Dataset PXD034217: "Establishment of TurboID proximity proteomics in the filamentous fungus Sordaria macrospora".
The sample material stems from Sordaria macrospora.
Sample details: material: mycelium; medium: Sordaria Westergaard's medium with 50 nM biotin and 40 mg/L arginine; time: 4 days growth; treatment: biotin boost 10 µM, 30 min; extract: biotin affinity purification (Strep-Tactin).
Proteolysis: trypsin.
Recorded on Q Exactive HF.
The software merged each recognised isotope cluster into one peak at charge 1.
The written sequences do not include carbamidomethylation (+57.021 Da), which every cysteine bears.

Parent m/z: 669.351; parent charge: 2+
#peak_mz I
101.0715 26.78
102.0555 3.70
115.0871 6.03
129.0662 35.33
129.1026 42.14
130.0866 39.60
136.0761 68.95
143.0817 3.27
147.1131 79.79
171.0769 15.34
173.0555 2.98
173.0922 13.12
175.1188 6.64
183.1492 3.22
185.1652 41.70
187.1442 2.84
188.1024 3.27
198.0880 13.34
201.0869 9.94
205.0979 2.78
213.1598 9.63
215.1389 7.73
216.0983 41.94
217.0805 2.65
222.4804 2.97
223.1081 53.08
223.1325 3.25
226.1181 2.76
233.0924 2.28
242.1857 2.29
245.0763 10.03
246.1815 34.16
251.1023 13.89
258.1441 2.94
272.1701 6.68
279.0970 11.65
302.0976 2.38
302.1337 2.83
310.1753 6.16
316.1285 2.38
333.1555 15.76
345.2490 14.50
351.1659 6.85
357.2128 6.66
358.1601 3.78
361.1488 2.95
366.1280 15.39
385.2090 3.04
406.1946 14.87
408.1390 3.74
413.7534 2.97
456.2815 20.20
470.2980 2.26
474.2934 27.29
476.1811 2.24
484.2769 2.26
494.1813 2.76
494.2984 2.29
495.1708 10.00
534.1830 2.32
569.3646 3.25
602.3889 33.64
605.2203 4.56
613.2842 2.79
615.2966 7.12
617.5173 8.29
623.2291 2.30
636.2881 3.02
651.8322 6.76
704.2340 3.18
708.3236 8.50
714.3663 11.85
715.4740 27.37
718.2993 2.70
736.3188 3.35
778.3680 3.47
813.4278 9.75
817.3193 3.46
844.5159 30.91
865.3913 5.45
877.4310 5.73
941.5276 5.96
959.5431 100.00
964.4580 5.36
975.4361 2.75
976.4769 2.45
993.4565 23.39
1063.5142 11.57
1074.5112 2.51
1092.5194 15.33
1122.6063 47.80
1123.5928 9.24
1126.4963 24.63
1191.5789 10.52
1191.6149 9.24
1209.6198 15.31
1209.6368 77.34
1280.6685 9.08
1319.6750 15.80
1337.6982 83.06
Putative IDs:
#1 GASYDEIKEVVK | very strong, 99%
Modifications: none
Molecular formula: C59H96N14O21
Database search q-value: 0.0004
Protein: Glyceraldehyde-3-phosphate dehydrogenase (GPD, Q8WZN0)
Protein's organism: Sordaria macrospora
Neutral mass: 1336.687 Da
Order not fixed by the main ion series: none
Assignments:
147.1131  y1
246.1815  y2
345.2490  y3
474.2934  y4
602.3889  y5
715.4740  y6
844.5159  y7
959.5431  y8
1122.6063  y9
1209.6368  y10
1280.6685  y11
129.0662  b2
216.0983  b3
623.2291  b6
736.3188  b7
993.4565  b9
1092.5194  b10
129.1026  y1-H2O
130.0866  y1-NH3
456.2815  y4-H2O
413.7534  y7-H2O²⁺
941.5276  y8-H2O
198.0880  b3-H2O
361.1488  b4-H2O
476.1811  b5-H2O
605.2203  b6-H2O
718.2993  b7-H2O
975.4361  b9-H2O
1074.5112  b10-H2O
101.0715  a2
188.1024  a3
708.3236  a7
1337.6982  p
217.0805  int DE-CO
223.1081  int SY-CO
233.0924  int SY-H2O
242.1857  int IK
245.0763  int DE
251.1023  int SY
258.1441  int KE
279.0970  int YD
357.2128  int KEV
358.1601  int DEI
366.1280  int SYD
408.1390  int YDE
470.2980  int IKEV
495.1708  int SYDE
102.0555  E immonium
136.0761  Y immonium